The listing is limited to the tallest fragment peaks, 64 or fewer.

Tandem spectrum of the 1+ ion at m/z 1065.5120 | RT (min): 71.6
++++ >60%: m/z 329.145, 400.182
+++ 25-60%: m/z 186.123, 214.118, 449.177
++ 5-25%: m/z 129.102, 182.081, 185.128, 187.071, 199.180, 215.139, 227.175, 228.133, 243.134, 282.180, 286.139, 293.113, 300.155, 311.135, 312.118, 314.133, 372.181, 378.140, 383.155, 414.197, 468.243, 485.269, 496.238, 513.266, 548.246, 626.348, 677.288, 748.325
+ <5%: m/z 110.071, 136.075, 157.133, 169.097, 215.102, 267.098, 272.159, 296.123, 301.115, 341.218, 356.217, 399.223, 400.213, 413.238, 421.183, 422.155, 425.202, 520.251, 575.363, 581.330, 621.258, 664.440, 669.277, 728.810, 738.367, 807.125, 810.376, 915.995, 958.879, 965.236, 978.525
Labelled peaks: b4 = 400.182, b3 = 329.145, b2 = 214.118, a2 = 186.123, b5 = 513.266, internal DAI = 300.155, internal LE = 243.134, y2-H2O = 293.113, internal VDA = 286.139, b4-NH3 = 383.155, b5-NH3 = 496.238, a5 = 485.269, y1 = 182.081, b6 = 626.348, internal IL = 227.175, internal LE-CO = 215.139, internal IL-CO = 199.180, internal DA = 187.071, internal AI = 185.128, immonium Y = 136.075, internal DAIL = 413.238, internal VD = 215.102, internal ILE = 356.217, b7-NH3 = 738.367, internal AI-CO = 157.133, internal VDAI = 399.223, y3-H2O = 422.155
Rank 1: NVDAILEEY
Probability: 0.99
Mods: none
Error: +2.0 ppm
Cleavages seen: 6 of 8
Protein: Mortality factor 4-like protein 2 (MORF4L2, Q15014)
Precursor neutral mass: 1064.505 Da

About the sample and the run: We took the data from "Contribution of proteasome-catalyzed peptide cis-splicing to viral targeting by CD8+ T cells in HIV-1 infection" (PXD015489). Sampled organism(s): Homo sapiens. Recorded for this sample: strain: C8166; material: T cell line cells; treatment: uninfected; extract: HLA class I-bound peptides (W6/32 immunoprecipitation). Take into account that no protease digestion was applied to these peptides. The peptides were measured on Orbitrap Fusion Lumos.